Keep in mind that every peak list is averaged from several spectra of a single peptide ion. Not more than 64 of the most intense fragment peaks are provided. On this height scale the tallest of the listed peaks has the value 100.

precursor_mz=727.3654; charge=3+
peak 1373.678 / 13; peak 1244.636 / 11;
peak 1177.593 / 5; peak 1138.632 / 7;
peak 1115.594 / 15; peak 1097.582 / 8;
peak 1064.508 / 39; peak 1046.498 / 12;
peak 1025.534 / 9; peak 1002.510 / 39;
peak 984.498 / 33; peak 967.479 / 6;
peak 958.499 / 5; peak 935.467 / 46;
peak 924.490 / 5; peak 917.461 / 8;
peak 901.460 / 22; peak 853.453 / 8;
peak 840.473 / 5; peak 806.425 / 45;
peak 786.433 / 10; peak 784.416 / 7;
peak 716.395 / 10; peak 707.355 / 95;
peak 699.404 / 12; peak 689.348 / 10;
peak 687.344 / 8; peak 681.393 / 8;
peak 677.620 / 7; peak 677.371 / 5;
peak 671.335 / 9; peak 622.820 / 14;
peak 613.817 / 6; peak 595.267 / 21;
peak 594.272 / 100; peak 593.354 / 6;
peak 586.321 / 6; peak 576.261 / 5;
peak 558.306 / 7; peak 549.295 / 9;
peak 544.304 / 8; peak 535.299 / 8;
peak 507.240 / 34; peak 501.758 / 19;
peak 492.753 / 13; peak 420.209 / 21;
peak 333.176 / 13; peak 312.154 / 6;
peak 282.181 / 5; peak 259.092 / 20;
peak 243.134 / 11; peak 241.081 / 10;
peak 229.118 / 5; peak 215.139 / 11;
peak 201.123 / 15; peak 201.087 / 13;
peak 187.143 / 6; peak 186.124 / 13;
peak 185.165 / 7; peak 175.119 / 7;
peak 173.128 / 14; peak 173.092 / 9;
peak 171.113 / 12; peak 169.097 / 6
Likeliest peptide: [+58.0055]-AELKSLSDTLEEVLSSSGEK
Estimated probability: 99%
PTMs: carboxymethylation on the N-terminus | Calculated monoisotopic mass: 2179.0744 Da | Explained intensity: 56% | Bonds covered: 10 of 19 | Protein match: Uncharacterized protein YqjD (yqjD, P64581) | Location: 12-31 | Residues the ladder does not order: A1-E2, L3-T9, G18-K20
Ions assigned: 333.176 is y3 | 420.209 is y4 | 507.240 is y5 | 594.272 is y6 | 707.355 is y7 | 806.425 is y8 | 935.467 is y9 | 1064.508 is y10 | 1177.593 is y11 | 259.092 is b2 | 576.261 is y6-H2O | 689.348 is y7-H2O | 917.461 is y9-H2O | 1046.498 is y10-H2O | 241.081 is b2-H2O | 173.128 is internal SL-CO | 187.143 is internal TL-CO | 201.123 is internal SL | 215.139 is internal TL | 229.118 is internal EV | 243.134 is internal EL | 595.267 is y6 isotope

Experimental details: The sample originates from Escherichia coli. Precursor fragmentation: HCD.